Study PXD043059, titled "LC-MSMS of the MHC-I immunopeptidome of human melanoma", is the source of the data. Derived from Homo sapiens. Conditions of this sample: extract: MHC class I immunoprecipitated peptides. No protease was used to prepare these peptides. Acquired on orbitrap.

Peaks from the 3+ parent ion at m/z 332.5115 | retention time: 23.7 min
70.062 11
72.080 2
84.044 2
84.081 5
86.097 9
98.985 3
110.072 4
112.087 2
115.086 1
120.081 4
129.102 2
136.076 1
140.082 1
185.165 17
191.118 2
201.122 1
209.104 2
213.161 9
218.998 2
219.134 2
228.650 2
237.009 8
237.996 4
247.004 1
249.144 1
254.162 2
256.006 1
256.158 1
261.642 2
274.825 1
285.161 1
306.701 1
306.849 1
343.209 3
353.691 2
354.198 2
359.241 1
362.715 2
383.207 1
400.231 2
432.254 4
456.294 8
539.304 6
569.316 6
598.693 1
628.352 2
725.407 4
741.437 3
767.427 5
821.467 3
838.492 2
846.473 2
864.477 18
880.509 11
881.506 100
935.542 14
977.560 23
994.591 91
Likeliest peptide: AFAHHGRSL
Certainty: probable
Competing matches: none close
Formula: C44H66N16O11; Monoisotopic mass: 994.5097 Da; Precursor error: +3.0 ppm; Share of listed intensity explained: 9%; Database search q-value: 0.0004; Order not fixed by the main ion series: A1-A3, G6-R7, S8-L9
Peak annotations: 86.10 (immonium L/I), 569.32 (y5), 120.08 (immonium F), 432.25 (y4), 110.07 (immonium H), 219.13 (y2), 191.12 (a2), 112.09 (immonium R-NH3), 353.69 (y6++), 201.12 (y2-H2O), 285.16 (y5++)